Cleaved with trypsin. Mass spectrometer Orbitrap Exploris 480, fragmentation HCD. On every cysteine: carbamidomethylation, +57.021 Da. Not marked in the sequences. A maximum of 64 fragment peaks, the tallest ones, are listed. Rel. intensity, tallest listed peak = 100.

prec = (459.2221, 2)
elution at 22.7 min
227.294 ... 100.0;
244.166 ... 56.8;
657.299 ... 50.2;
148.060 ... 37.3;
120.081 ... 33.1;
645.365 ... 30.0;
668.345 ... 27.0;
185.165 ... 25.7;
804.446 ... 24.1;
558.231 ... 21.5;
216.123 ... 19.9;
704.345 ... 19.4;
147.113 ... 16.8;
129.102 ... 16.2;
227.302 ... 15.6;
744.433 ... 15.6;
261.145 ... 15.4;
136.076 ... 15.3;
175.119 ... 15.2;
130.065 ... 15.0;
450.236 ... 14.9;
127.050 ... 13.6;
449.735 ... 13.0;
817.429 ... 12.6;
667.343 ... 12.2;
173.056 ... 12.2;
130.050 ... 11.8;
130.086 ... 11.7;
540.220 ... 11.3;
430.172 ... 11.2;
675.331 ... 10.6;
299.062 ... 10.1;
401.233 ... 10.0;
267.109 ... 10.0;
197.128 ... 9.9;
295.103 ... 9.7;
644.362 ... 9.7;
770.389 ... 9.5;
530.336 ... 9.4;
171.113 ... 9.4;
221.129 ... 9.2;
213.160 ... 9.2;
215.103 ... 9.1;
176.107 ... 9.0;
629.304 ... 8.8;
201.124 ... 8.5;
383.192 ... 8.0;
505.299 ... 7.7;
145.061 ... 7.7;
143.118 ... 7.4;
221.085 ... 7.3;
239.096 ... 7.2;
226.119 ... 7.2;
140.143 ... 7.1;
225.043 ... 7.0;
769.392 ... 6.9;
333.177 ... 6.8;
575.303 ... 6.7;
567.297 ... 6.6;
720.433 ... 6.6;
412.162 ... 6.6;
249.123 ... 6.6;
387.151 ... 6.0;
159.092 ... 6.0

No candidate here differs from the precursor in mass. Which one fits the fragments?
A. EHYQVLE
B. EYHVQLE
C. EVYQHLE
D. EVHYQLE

A
b and y ions that find a matching peak: 7 for A, 5 for B, 4 for C and 4 for D.

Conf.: high, 95%
Marked peaks: b5 = 657.299; y1 = 148.060; b4 = 558.231; y2 = 261.145; Y immonium = 136.076; y1-H2O = 130.050; b4-H2O = 540.220; b3 = 430.172; b2 = 267.109; b6 = 770.389; a5 = 629.304; b3-H2O = 412.162